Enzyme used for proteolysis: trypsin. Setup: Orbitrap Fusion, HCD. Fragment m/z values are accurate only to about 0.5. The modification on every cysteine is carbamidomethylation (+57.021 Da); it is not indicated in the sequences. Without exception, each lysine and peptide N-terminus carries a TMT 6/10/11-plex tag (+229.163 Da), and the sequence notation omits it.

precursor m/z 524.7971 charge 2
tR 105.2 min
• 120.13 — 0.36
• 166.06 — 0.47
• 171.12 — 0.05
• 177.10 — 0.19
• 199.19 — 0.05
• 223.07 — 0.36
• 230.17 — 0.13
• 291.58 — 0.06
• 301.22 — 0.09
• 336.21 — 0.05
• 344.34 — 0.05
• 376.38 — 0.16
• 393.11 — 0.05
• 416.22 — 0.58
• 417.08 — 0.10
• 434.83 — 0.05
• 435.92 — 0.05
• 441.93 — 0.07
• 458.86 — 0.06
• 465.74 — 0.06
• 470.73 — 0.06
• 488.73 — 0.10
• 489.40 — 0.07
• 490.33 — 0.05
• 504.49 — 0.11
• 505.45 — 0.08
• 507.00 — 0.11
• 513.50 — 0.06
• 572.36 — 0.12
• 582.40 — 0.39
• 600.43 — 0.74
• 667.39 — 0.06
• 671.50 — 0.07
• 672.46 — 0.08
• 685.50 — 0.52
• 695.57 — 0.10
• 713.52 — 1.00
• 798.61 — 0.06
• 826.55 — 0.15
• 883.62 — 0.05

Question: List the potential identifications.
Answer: ADPSLLGF - 99%

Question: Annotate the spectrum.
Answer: immonium F 120.13 | y1 166.06 | y2 223.07 | b1 301.22 | y3 336.21 | b2 416.22 | b2 isotope 417.08 | a4 572.36 | b4-H2O 582.40 | b4 600.43 | b5 713.52 | b6 826.55 | b7 883.62